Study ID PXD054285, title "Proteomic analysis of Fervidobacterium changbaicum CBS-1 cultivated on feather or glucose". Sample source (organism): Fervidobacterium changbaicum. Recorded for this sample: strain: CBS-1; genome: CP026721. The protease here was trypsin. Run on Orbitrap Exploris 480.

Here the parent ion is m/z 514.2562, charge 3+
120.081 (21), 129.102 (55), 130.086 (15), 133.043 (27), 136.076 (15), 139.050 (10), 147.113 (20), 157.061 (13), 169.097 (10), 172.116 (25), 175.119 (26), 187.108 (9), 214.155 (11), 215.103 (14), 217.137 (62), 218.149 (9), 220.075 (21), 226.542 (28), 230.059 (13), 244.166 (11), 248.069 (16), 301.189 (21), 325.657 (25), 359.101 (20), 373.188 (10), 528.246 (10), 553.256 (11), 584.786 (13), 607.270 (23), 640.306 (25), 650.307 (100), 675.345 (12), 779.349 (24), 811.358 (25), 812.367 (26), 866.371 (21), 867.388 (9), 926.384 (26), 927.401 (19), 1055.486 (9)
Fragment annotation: 147.113: y1 +K | 218.149: y2 +A | 675.345: y7 | 1055.486: y11 | 528.246: y11^2 | 584.786: y12^2 +I | 373.188: b3 +MLQ | 129.102: y1-H2O | 130.086: y1-NH3 | 640.306: b6-H2O | 217.137: a2
Suggested sequence: MLQIDGAHNANASAK
Estimated probability: 0.90
Modified residues: none
Precursor mass error: +0.3 ppm
Source protein: LuxR family transcriptional regulator (CBS1_07530, A0ABX5QSV3)
Organism: Fervidobacterium changbaicum